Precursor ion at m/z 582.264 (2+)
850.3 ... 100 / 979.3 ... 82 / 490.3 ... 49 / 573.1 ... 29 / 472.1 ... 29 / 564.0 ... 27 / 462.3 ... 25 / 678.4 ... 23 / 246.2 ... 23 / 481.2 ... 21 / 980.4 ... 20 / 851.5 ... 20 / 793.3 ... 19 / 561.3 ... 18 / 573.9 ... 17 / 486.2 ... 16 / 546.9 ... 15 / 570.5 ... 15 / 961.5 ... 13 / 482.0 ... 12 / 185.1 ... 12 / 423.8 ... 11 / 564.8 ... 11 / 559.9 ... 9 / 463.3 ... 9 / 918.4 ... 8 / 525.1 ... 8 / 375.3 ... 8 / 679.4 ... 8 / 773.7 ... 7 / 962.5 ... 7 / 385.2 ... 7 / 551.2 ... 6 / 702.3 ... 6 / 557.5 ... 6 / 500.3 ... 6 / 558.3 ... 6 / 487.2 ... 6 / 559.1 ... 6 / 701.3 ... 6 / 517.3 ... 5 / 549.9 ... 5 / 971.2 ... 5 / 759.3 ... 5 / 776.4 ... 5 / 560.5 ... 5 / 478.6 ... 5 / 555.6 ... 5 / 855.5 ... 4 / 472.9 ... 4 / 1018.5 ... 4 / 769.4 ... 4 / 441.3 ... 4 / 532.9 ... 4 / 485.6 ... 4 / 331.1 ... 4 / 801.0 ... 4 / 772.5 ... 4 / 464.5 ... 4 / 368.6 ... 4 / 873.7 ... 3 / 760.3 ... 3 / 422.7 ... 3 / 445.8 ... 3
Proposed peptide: ALEGDTDSEAR 0.99
Calculated monoisotopic mass: 1162.5102 Da; Bond coverage: 8 of 10; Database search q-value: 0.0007; Protein's organism: Trypanosoma brucei; Stretches of unproven order: T6-D7, A10-R11
Fragment assignments: y2+ 246.2 | y3+ 375.3 | y4+ 462.3 | y6+ 678.4 | y7+ 793.3 | y8+ 850.3 | y9+ 979.3 | y9++ 490.3 | y10++ 546.9 | b2+ 185.1 | b5+ 486.2 | b7+ 702.3 | b9+ 918.4 | y9-H2O++ 481.2 | y9-H2O+ or a10+ 961.5 | parent-H2O++ 573.1 | y4+ M+1 463.3 | b5+ M+1 487.2 | y6+ M+1 679.4 | y8+ M+1 851.5 | y9+ M+1 980.4

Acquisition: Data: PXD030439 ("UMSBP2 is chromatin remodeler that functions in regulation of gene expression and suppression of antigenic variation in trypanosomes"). The sample originates from Trypanosoma brucei. Recorded for this sample: material: cell lysate; treatment: affinity pull-down with TbUMSBP2 bait; extract: high-salt eluate, SDS-PAGE gel band, tryptic digest. Proteins were cut into peptides with trypsin. How were the spectra acquired? On LTQ Orbitrap, using CID. The fragment scans are low resolution (about ±0.5 m/z).